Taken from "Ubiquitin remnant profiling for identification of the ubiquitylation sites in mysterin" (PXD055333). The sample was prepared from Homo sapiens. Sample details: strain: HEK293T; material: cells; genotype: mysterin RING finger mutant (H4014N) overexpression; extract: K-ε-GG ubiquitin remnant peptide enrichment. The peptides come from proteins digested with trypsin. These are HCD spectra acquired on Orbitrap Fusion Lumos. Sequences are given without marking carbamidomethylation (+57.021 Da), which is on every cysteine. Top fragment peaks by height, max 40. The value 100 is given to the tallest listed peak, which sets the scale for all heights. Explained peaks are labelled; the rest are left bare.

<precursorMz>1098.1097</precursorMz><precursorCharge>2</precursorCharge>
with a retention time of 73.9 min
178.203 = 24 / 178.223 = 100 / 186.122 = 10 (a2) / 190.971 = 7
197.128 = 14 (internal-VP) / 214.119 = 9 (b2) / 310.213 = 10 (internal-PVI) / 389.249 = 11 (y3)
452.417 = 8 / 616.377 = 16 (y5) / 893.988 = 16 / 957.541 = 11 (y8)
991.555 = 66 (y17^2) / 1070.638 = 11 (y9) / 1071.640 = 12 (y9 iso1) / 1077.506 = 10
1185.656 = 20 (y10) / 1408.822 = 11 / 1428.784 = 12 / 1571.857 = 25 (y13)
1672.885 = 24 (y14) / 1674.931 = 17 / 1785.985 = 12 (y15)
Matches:
#1 NVPVITGSK[+114.0429]DLQNVNITLR: secure
PTMs: a diglycine remnant of ubiquitin on K9
Formula: C94H163N29O31
Theoretical neutral mass: 2194.2070 Da
Mass error: -1.0 ppm
Explained intensity: 55%
Bond coverage: 9 of 18
Protein match: Prohibitin 1 (PHB1, P35232)
Organism: Homo sapiens